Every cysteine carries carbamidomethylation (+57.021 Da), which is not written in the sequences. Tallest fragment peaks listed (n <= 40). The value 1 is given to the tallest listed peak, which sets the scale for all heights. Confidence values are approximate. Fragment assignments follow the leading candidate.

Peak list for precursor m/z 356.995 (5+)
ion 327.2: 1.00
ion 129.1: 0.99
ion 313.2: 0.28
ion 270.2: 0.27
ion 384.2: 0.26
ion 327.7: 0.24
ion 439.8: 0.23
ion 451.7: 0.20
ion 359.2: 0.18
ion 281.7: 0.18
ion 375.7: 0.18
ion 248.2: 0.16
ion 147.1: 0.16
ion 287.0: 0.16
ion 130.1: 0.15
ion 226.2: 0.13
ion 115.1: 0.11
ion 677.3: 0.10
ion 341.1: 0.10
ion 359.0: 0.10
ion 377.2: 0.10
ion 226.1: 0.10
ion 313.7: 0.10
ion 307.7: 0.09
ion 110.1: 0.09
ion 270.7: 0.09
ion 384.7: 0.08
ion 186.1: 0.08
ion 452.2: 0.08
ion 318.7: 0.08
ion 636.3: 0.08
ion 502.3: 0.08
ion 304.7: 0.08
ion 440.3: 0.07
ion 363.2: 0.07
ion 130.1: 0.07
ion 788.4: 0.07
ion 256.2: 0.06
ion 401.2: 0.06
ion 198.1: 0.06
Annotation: no assignments
Interpretation: no confident match
Precursor neutral mass: 1779.939 Da

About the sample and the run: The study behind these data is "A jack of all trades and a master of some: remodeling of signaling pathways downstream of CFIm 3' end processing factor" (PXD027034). The biological source of the sample is Homo sapiens. Sample conditions: material: cultured cells (cell line). Acquisition instrument: Q Exactive HF. Fragment m/z values are accurate only to about 0.5.